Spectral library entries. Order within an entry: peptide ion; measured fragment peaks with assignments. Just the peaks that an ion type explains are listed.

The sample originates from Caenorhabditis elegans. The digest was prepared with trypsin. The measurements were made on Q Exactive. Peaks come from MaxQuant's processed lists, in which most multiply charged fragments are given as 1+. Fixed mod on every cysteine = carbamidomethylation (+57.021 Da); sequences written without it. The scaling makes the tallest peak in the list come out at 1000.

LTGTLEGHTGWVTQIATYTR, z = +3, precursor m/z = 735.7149
159.091 ... 145 [imm. W]; 175.119 ... 168 [y1]; 187.144 ... 414 [a2]; 197.127 ... 123 [b2-H2O]; 212.102 ... 121 [TQ-H2O internal]; 215.139 ... 252 [b2];
230.113 ... 154 [TQ internal]; 254.150 ... 108 [b3-H2O]; 439.226 ... 114 [y3]; 540.279 ... 257 [y4]; 611.314 ... 1000 [y5]; 724.398 ... 632 [y6];
852.455 ... 352 [y7]; 953.505 ... 670 [y8]; 1052.570 ... 193 [y9]; 1153.569 ... 122 [b11]; 1252.627 ... 163 [b12]; 1295.671 ... 232 [y11];
1396.721 ... 279 [y12]; 1990.990 ... 534 [y18]; 2092.042 ... 252 [y19]
Estimated confidence: 99%